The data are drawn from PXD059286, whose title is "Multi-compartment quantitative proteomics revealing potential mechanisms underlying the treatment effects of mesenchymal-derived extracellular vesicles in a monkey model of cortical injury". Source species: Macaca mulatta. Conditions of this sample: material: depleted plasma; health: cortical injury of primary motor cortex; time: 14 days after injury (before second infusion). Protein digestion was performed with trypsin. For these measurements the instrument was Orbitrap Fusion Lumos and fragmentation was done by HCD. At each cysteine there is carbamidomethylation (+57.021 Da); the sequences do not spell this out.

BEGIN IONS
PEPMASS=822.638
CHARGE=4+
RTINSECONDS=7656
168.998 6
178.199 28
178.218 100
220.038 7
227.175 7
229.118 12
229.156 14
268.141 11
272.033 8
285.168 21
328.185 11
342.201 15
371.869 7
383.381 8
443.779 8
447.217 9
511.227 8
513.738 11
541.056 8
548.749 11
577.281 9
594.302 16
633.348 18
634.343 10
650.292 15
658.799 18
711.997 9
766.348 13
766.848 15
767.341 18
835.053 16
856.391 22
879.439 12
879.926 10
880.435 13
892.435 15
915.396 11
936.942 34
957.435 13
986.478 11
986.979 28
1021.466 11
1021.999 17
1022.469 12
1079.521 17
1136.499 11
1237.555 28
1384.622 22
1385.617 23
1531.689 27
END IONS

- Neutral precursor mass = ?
  3286.523 Da, from (m/z − 1.00728) × 4.

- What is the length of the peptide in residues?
  Peptide length = 29 residues.

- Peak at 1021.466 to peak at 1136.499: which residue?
  That is a gap of 115.033, so it matches aspartate (D) (residue mass 115.027).

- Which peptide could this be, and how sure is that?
  1. QRPPDFDTSSNAVDLLFFTDESGDSRGWK [99%]

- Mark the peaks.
  227.175: int. LL | 229.118: int. DL | 268.141: b2-NH3 | 285.168: b2 | 328.185: int. VDL | 342.201: int. DLL | 511.227: y13³⁺ | 513.738: b9-H2O²⁺ | 577.281: b5-NH3 | 594.302: b5 | 633.348: y5 | 650.292: b12-NH3²⁺ | 658.799: b12²⁺ | 766.348: y13²⁺ | 766.848: y13²⁺ M+1 | 856.391: b7 | 879.439: y15²⁺ | 892.435: y8 | 936.942: y16²⁺ | 957.435: b8 | 986.478: y17²⁺ | 1021.466: y9 | 1021.999: y18²⁺ | 1022.469: y9 M+1 | 1136.499: y10 | 1237.555: y11 | 1384.622: y12 | 1385.617: y12 M+1 | 1531.689: y13

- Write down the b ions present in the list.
  b2, b5, b7, b8 and b12.

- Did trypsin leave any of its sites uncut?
  1 altogether: after R26.

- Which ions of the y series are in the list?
  y5, y8, y9, y10, y11, y12, y13, y15, y16, y17 and y18.